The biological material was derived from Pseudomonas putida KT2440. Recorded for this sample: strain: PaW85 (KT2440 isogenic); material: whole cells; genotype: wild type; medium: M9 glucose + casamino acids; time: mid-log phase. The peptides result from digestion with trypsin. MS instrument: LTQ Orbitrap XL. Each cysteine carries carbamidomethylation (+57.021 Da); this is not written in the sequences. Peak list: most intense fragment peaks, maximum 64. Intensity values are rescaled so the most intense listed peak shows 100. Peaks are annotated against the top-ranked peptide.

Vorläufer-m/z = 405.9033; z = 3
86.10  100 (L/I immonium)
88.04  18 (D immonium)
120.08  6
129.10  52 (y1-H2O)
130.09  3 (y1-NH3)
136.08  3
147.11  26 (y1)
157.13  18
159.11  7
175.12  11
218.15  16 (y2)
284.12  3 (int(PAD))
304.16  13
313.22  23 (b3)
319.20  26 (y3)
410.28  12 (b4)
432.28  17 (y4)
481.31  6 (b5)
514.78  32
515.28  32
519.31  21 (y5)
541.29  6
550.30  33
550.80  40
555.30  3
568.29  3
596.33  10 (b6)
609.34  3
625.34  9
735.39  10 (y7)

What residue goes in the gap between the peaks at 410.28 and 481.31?
The distance between the peaks is 71.03, which fits the residue mass of alanine (A), 71.04.

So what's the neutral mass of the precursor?
Neutral mass: 1214.688 Da; formula: (m/z − 1.00728) × 3.

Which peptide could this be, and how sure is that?
- KALPADTSITAK (prob. 0.99)

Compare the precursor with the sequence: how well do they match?
Against the calculated m/z of 405.9030, the error is +0.8 ppm.